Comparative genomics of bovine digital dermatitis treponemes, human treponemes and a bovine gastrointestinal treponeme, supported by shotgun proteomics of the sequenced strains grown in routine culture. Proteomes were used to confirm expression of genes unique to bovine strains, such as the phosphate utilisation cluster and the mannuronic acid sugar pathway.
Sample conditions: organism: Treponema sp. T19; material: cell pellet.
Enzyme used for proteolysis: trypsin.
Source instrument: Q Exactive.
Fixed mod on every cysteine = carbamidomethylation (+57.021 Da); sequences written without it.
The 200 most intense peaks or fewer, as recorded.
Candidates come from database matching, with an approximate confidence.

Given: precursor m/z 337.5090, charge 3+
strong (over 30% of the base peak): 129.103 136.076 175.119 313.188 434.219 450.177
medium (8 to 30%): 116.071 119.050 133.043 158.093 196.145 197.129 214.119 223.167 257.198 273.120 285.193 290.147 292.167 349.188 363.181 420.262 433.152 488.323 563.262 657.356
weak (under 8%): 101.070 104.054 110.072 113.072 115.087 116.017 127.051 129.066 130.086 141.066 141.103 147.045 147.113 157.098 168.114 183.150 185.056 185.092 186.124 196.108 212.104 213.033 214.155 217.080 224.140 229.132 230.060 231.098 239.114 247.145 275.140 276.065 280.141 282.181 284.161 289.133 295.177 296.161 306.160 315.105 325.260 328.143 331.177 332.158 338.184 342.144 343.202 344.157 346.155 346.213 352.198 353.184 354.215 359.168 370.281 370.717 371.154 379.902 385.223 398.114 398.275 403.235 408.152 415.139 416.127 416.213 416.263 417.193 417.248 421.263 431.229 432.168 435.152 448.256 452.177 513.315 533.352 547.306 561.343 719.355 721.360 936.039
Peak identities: 175.119 (y1), 290.147 (y2), 450.177 (y3), 563.262 (y4), 719.355 (y6), 292.167 (b2), 349.188 (b3), 448.256 (b4), 561.343 (b5), 158.093 (y1-NH3), 273.120 (y2-NH3), 432.168 (y3-H2O), 433.152 (y3-NH3), 217.080 (y3-NH3++), 275.140 (b2-NH3), 331.177 (b3-H2O), 332.158 (b3-NH3), 431.229 (b4-NH3), 420.262 (a4), 285.193 (int KGV), 398.275 (int KGVI), 133.043 (C(cam) immonium), 136.076 (Y immonium), 421.263 (a4 M+1)
Assignment: YKGVICDR
Match confidence: 98%
Molecular formula: C43H71N13O13S
Calculated monoisotopic mass: 1009.5015 Da
Backbone bonds with an ion: 6 of 7
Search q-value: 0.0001
Precursor neutral mass: 1009.505 Da
Residues whose order the peaks leave open: Y1-K2